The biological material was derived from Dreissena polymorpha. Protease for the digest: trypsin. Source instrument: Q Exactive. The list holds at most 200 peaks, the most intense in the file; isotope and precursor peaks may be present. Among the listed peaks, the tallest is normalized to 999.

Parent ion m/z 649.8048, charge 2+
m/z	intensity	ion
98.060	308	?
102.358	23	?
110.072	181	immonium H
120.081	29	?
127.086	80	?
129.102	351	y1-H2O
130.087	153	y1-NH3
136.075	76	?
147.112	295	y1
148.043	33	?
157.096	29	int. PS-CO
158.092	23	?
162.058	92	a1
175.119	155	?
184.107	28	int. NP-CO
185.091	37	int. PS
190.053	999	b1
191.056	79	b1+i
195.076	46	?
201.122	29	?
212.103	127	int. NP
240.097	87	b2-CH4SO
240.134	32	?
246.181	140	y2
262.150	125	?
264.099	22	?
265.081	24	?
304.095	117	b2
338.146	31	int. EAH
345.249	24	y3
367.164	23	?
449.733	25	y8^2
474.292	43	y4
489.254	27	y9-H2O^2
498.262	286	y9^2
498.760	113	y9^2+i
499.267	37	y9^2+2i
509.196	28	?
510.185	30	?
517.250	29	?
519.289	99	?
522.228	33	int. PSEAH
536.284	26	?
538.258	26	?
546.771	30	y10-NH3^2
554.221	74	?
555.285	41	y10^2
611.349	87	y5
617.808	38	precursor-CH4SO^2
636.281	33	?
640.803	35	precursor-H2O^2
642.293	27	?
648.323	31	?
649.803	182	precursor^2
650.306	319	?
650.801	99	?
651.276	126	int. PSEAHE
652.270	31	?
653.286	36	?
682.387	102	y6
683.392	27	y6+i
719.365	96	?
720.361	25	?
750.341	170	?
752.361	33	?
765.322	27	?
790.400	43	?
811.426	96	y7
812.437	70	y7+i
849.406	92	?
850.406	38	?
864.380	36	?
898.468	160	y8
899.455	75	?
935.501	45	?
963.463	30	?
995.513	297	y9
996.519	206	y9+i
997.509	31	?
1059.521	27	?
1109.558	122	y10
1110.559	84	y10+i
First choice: [Acetyl]-M[Oxidation]NPSEAHEVVK (0.99)
Modified residues: acetylation on the N-terminus and oxidation on M1; Molecular formula: C54H87N15O20S; Calculated mass: 1297.5973 Da; Error: -1.7 ppm; Share of listed intensity explained: 65%; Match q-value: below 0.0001; Neutral mass: 1297.595 Da